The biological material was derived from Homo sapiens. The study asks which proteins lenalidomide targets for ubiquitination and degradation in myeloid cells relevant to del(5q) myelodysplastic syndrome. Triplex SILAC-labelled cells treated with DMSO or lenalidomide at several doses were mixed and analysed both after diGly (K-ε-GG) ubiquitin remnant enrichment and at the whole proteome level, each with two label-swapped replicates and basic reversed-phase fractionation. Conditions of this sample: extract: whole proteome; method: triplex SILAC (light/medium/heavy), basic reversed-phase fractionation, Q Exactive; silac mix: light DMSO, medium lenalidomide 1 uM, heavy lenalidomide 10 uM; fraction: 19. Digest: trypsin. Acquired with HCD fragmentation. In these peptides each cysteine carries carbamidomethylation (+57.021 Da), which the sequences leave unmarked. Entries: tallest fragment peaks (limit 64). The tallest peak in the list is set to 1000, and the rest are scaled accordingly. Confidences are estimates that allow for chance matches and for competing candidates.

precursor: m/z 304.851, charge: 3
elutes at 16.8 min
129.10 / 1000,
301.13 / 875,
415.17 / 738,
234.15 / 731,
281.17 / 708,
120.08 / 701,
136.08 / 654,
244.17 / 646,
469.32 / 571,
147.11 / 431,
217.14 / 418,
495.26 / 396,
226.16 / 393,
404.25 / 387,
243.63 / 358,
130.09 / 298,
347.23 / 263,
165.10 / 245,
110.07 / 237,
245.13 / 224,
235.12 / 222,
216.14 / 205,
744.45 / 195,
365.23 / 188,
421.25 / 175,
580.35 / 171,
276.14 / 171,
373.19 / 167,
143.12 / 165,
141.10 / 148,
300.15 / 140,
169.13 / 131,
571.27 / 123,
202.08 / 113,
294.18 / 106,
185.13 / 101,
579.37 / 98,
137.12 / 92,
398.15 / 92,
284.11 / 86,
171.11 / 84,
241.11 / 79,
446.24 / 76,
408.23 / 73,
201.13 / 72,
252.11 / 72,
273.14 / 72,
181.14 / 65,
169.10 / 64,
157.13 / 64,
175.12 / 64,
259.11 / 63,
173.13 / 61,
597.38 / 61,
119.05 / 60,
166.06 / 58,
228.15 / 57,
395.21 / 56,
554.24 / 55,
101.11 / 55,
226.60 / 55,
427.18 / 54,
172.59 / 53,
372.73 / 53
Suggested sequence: APFQPKPK
Probability: 99%
Mods: none
Chemical formula: C44H69N11O10
Calculated mass: 911.5229 Da
Share of listed intensity explained: 40%
Backbone bonds with an ion: 6 of 7
From protein: WD repeat-containing protein 46 (WDR46, O15213)
Measured neutral mass: 911.531 Da
Stretches of unproven order: P5-K6
Peaks accounted for: 101.11 immonium K; 120.08 immonium F; 129.10 y(1)-H2O; 130.09 y(1)-NH3; 141.10 a(2); 147.11 y(1); 169.10 b(2); 226.16 y(2)-H2O; 244.17 y(2); 281.17 y(7)³⁺; 372.73 y(6)²⁺; 373.19 internal PFQ; 421.25 y(7)²⁺; 469.32 y(4); 580.35 y(5)-NH3; 597.38 y(5); 744.45 y(6)